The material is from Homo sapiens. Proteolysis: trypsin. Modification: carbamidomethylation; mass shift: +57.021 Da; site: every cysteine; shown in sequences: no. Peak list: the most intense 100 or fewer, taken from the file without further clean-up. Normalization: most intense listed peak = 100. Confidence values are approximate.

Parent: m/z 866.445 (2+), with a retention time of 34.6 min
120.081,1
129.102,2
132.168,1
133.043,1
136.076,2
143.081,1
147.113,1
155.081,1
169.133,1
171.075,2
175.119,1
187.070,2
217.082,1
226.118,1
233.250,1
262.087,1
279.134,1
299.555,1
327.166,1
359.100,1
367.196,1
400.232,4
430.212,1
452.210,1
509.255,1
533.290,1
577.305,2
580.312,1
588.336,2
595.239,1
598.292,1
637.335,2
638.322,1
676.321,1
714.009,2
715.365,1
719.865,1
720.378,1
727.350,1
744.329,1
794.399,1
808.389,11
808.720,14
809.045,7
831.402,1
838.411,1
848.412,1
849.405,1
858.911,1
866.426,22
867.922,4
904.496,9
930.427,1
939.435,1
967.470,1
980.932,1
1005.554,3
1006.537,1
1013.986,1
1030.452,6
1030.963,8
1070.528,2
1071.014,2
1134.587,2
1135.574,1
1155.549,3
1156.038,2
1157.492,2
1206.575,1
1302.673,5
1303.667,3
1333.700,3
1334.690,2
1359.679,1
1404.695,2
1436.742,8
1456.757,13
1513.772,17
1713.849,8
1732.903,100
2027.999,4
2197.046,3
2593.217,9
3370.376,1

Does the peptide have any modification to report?
No, none to report.

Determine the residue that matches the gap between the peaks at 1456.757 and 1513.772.
The gap is 57.015, which matches glycine (G), residue mass 57.021.

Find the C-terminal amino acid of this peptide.
R = arginine.

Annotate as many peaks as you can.
F immonium 120.081; y(1)+ 175.119; int. GPA 226.118; b(5)+ 430.212; int. PGPAE 452.210; b(6)-H2O+ 509.255; y(6)+ 580.312; b(7)+ 598.292; y(7)+ 637.335; y(16)-H2O++ 719.865; y(16)-NH3++ 720.378; b(8)+ 727.350; y(10)+ 904.496; y(11)+ 1005.554; y(12)+ 1134.587; y(14)+ 1302.673; y(14)+ iso1 1303.667; y(15)+ 1359.679; y(16)+ 1456.757; y(17)+ 1513.772

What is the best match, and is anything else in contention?
#1 AFGPGPAETPAVGPGPGPR | 99%

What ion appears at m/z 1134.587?
The ion at m/z 1134.587 is y(12)+, corresponding to the last 12 residues (ETPAVGPGPGPR), charge 1+.

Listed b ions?
b5, b7 and b8.